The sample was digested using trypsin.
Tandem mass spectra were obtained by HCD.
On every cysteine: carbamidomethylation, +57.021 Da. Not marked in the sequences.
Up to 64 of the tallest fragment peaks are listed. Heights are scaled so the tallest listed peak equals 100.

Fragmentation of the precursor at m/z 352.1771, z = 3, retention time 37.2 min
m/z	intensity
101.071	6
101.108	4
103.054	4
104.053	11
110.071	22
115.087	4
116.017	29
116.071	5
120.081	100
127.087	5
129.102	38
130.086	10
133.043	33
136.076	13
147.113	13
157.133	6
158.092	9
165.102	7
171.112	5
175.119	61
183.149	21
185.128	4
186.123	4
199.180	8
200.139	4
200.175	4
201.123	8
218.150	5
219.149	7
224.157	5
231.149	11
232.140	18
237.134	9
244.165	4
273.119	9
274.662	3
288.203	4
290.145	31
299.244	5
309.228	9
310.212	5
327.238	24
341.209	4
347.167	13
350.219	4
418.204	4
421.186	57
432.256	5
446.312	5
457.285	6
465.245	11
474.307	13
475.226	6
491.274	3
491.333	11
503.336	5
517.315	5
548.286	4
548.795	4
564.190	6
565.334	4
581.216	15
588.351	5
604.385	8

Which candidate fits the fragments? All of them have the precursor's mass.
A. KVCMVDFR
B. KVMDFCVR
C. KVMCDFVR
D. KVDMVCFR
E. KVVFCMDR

The answer is E. b and y ions that find a matching peak: 1 for A, 1 for B, 1 for C, 1 for D and 6 for E.

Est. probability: 0.99
Explained peaks: a1 at 101.108, Imm-M at 104.053, Imm-F at 120.081, Imm-C(cam) at 133.043, y1-NH3 at 158.092, y1 at 175.119, a2 at 200.175, y2-NH3 at 273.119, y2 at 290.145, a3 at 299.244, b3-H2O at 309.228, b3-NH3 at 310.212, b3 at 327.238, y3 at 421.186, a4 at 446.312, b4-NH3 at 457.285, b4 at 474.307, y4-NH3 at 564.190, y4 at 581.216